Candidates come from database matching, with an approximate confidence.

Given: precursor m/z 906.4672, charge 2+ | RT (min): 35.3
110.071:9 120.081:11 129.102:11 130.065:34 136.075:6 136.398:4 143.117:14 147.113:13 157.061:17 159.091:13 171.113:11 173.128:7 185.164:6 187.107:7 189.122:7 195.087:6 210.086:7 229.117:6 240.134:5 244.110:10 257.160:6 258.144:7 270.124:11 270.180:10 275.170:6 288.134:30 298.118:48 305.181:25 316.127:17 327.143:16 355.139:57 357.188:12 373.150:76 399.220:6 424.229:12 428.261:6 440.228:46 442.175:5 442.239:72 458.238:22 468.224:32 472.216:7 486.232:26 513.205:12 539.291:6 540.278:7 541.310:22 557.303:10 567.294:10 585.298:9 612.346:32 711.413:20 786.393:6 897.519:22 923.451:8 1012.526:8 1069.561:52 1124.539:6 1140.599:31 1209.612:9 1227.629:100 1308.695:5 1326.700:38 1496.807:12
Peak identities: imm(H) at 110.07, y1-H2O at 129.10, internal GL-CO at 143.12, y1 at 147.11, imm(W) at 159.09, internal GL at 171.11, internal VS at 187.11, internal HG at 195.09, internal VSA-H2O at 240.13, internal WG at 244.11, internal VSA at 258.14, internal GLV at 270.18, a2 at 288.13, b2-H2O at 298.12, y3 at 305.18, b2 at 316.13, b3-H2O at 355.14, internal WGL at 357.19, b3 at 373.15, y4-H2O at 424.23, y4 at 442.24, a4 at 458.24, b4-H2O at 468.22, b4 at 486.23, y5 at 541.31, a5 at 557.30, b5-H2O at 567.29, b5 at 585.30, y6 at 612.35, y7 at 711.41, y9 at 897.52, y10 at 1012.53, y11 at 1069.56, y12 at 1140.60, y13-H2O at 1209.61, y13 at 1227.63, y14-H2O at 1308.70, y14 at 1326.70, y16 at 1496.81
Candidates, best first:
  EWGLVSAGDSVVAVHGTK (confidence 99%)
Mods: none | Precursor mass error: -0.8 ppm | Share of listed intensity explained: 78% | Bonds covered: 14 of 17 | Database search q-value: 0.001 | Stretches of unproven order: E1-W2, S10-V11, G16-T17

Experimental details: The sample material stems from Prorocentrum donghaiense. Trypsin digestion, Strata-X C18 desalting, high-pH reversed-phase fractionation into 10 fractions, each analysed twice by nano-LC-MS/MS on a Q Exactive HF, data-dependent top-30 acquisition, label-free. Sample conditions: material: cells (field phytoplankton); setting: coastal sea, dinoflagellate bloom area; extract: tryptic peptides, high-pH reversed-phase fraction. Enzymatic digestion was performed using trypsin. How were the spectra acquired? On Q Exactive HF, using HCD.